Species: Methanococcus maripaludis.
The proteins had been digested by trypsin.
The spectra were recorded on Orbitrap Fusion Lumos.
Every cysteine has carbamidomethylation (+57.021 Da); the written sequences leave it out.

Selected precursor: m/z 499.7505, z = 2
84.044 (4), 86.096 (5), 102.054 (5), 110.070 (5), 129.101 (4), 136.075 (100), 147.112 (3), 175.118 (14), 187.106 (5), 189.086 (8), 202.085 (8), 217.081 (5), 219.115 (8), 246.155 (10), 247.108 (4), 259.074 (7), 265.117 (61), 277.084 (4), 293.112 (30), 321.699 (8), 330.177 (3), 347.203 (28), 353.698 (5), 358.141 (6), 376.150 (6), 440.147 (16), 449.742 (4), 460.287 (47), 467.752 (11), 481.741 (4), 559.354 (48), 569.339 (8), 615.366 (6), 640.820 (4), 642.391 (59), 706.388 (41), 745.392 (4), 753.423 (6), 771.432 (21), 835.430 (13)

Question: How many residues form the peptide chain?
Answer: 8 residues in total.

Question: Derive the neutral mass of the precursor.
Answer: The neutral mass is 997.486 Da, from (m/z − 1.00728) × 2.

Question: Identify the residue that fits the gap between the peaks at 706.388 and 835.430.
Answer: They sit 129.042 apart, and that matches glutamate (E) (residue mass 129.043).

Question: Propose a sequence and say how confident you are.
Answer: YEM[+15.9949]VLTAR (confident, 99%)

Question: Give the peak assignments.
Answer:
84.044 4 immonium E-18
86.096 5 immonium L/I
102.054 5 immonium E
110.070 5 ?
129.101 4 ?
136.075 100 immonium Y
147.112 3 ?
175.118 14 y1
187.106 5 ?
189.086 8 ?
202.085 8 ?
217.081 5 ?
219.115 8 internal-M[+15.9949]V-28
246.155 10 y2
247.108 4 internal-M[+15.9949]V
259.074 7 internal-EM[+15.9949]-18
265.117 61 a2
277.084 4 internal-EM[+15.9949]
293.112 30 b2
321.699 8 y6-64^2+
330.177 3 y3-17
347.203 28 y3
353.698 5 y6^2+
358.141 6 ?
376.150 6 b3-64
440.147 16 b3
449.742 4 ?
460.287 47 y4
467.752 11 precursor-64^2+
481.741 4 ?
559.354 48 y5
569.339 8 ?
615.366 6 ?
640.820 4 ?
642.391 59 y6-64
706.388 41 y6
745.392 4 ?
753.423 6 ?
771.432 21 y7-64
835.430 13 y7